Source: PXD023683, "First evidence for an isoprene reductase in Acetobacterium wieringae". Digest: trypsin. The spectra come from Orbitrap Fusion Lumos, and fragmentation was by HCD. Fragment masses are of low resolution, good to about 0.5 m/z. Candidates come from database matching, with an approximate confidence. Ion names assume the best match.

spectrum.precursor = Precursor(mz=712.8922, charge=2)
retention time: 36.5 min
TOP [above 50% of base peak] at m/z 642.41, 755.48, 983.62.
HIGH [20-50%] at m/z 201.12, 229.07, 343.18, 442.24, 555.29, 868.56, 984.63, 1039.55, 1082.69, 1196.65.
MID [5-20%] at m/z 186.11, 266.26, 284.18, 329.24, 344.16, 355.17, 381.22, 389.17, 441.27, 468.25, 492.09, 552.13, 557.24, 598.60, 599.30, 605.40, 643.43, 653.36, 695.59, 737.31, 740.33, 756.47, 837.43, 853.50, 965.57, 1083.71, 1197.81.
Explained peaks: 284.18 is y2, 355.17 is y3, 555.29 is y5, 642.41 is y6, 755.48 is y7, 868.56 is y8, 983.62 is y9, 1082.69 is y10, 1196.65 is y11, 229.07 is b2, 343.18 is b3, 557.24 is b5, 266.26 is y2-H2O, 653.36 is b6-NH3, 853.50 is b8-NH3, 201.12 is a2, 442.24 is y4 or b4, 965.57 is b9-H2O or y9-H2O, 643.43 is y6 isotope, 756.47 is y7 isotope, 984.63 is y9 isotope, 1083.71 is y10 isotope, 1197.81 is y11 isotope
Rank 1: DLNVDLLSISAHK
Estimated probability: 0.99
PTMs: none; Formula: C62H105N17O21; Error: +1.9 ppm; Intensity explained: 79%; Bonds covered: 9 of 12; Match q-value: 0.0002; Order not shown by the fragments: D1-L2, I9-S10, H12-K13